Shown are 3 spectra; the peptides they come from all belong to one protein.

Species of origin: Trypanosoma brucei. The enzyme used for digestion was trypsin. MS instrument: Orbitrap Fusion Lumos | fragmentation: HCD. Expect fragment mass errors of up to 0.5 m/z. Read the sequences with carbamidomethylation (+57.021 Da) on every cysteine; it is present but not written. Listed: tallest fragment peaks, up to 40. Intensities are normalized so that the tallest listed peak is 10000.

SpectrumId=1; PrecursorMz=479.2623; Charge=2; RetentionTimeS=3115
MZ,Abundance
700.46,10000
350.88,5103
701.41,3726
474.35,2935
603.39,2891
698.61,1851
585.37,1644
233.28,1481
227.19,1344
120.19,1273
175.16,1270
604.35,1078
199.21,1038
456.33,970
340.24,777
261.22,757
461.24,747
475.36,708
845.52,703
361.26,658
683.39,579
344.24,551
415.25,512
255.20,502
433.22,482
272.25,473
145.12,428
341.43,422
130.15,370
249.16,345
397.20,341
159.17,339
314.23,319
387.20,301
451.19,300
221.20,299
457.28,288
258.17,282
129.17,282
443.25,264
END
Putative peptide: SGIPELWR - 99%
Peak annotations: b2 at 145.12, immonium W at 159.17, y1 at 175.16, b3 at 258.17, y2-NH3 at 344.24, y5^2+ at 350.88, y2 at 361.26, y3-H2O or a5 at 456.33, y3 at 474.35, y3 isotope at 475.36, y4-H2O at 585.37, y4 at 603.39, y4 isotope at 604.35, y5-NH3 at 683.39, y5 at 700.46, y5 isotope at 701.41

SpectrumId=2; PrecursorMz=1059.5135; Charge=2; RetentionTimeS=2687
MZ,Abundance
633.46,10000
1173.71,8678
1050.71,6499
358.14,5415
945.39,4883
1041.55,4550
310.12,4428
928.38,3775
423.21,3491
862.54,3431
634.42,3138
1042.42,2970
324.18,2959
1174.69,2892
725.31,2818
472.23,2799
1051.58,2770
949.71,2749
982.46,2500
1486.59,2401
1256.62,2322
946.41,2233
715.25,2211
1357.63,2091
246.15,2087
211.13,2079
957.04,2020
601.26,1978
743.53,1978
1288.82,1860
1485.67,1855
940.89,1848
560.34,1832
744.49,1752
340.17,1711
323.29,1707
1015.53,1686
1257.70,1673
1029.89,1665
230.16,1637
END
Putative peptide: YGHNENDDPTITQPLLYK - 99%
Peak annotations: y2 at 310.12, b3-H2O at 340.17, b3 at 358.14, y3 at 423.21, b4 at 472.23, b5 at 601.26, y5 at 633.46, y5 isotope at 634.42, b6 at 715.25, y6-H2O or b13^2+ at 743.53, y7 at 862.54, b8-NH3 at 928.38, b8 at 945.39, b8 isotope at 946.41, y16^2+ at 949.71, precursor-H2O^2+ at 1050.71, y10 at 1173.71, y10 isotope at 1174.69, b11 at 1256.62, b11 isotope at 1257.70, y11 at 1288.82, b12 at 1357.63, b13 at 1485.67

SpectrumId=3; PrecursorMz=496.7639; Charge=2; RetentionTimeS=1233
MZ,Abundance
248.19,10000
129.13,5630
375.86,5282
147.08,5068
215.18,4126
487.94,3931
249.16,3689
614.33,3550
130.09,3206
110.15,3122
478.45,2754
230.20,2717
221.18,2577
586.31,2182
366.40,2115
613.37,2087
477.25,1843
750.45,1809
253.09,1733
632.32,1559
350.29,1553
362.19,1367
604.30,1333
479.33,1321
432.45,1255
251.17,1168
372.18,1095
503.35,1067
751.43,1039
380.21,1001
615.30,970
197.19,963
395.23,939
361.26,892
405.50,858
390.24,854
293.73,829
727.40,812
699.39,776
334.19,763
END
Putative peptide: ELHDHLTK - 99%
Peak annotations: immonium H at 110.15, y1-H2O at 129.13, y1 at 147.08, a2 at 215.18, y2-H2O at 230.20, y2 at 248.19, y3 at 361.26, b3-H2O at 362.19, y6^2+ at 375.86, b3 at 380.21, y7^2+ at 432.45, b4-H2O at 477.25, precursor-H2O^2+ at 487.94, a5 at 604.30, y5 at 613.37, b5-H2O at 614.33, b5-H2O isotope at 615.30, b5 at 632.32, b6-H2O at 727.40, y6 at 750.45, y6 isotope at 751.43

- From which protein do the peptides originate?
  oxoglutarate dehydrogenase (succinyl-transferring) (Tb11.01.1740, Q383T1).

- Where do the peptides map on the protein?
  ELHDHLTK (198-205), YGHNENDDPTITQPLLYK (512-529), SGIPELWR (585-592).

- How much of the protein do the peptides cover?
  Of the 1005 residues in the protein, the peptides cover 34, or 3%.